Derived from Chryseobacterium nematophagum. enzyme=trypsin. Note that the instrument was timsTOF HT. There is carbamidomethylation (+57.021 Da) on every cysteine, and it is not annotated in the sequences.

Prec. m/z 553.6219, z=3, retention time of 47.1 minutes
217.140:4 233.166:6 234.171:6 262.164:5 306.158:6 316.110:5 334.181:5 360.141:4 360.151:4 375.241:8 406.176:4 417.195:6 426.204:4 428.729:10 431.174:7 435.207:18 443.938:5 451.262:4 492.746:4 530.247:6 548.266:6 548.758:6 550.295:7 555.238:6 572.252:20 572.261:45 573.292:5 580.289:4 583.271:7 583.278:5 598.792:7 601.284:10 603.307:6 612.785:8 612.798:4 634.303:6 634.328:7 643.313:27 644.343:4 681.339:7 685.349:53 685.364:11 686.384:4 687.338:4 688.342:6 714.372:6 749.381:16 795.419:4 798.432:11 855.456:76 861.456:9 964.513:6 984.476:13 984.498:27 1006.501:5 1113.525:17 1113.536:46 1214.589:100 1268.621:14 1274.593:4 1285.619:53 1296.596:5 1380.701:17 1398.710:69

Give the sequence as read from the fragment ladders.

Charge 3+ and m/z 553.6219 put the neutral mass of the precursor at 1657.844 Da.

The y ions, taken from the C-terminus, build up from water plus a proton (19.018):
y2 306.158: +287.140 = a gap, perhaps M + R, or T + W
y3 435.207: +129.049 = E
y4 572.261: +137.054 = H
y5 685.349: +113.088 = L/I
y6 798.432: +113.083 = L/I
y7 855.456: +57.024 = G
y8 984.498: +129.042 = E
y9 1113.536: +129.038 = E
y10 1214.589: +101.053 = T
y11 1285.619: +71.030 = A
y12 1398.710: +113.091 = L/I
MH+ - last y ion: 260.14 = a gap, perhaps F + L/I

Sequence with mass gaps: [gap 260.14]LATEEGLLHE[gap 287.140]. Leu and Ile weigh the same, so both are written L.

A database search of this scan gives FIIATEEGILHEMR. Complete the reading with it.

FI weighs 260.152, for the gap of 260.14.
MR weighs 287.142, for the gap of 287.140.
The peptide's calculated mass is 1657.850 Da.

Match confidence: secure
Marked peaks: 306.16 [y2], 435.21 [y3], 572.26 [y4], 685.35 [y5], 798.43 [y6], 855.46 [y7], 984.50 [y8], 492.75 [y8^2], 1113.54 [y9], 1214.59 [y10], 1285.62 [y11], 643.31 [y11^2], 1398.71 [y12], 417.20 [y3-H2O], 555.24 [y4-NH3], 548.27 [y9-H2O^2], 548.76 [y9-NH3^2], 598.79 [y10-H2O^2], 634.30 [y11-H2O^2], 1380.70 [y12-H2O], 233.17 [a2], 360.14 [int(TEE)]